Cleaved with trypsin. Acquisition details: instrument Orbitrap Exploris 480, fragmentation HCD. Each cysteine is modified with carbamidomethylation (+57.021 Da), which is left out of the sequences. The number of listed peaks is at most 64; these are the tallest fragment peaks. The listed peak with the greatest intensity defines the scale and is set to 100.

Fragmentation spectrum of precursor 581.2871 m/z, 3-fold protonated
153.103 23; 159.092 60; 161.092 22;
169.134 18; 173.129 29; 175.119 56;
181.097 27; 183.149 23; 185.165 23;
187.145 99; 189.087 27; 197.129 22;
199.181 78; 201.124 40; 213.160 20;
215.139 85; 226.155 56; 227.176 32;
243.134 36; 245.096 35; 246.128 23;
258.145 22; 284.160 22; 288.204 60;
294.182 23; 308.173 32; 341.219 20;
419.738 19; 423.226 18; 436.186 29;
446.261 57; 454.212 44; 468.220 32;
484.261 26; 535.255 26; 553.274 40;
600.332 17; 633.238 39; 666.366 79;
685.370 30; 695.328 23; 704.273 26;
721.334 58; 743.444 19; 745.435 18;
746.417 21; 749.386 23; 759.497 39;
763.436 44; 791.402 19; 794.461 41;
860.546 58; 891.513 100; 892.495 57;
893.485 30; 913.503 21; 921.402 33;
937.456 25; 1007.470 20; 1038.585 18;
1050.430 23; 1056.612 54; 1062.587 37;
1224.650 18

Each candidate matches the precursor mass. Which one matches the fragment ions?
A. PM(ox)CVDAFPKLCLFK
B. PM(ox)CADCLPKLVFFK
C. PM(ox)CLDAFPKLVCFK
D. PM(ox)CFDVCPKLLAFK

Result: C, PM(ox)CLDAFPKLVCFK. Per candidate, the matched b and y ions number 3 for A, 3 for B, 12 for C and 3 for D.

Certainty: 95%
Explained peaks:
181.10	b2-CH4SO
245.10	b2
294.18	y2
446.26	y7(2+)
454.21	y3
633.24	b5
666.37	y5
704.27	b6
749.39	y12(2+)
794.46	y6
891.51	y7
1038.59	y8
1224.65	y10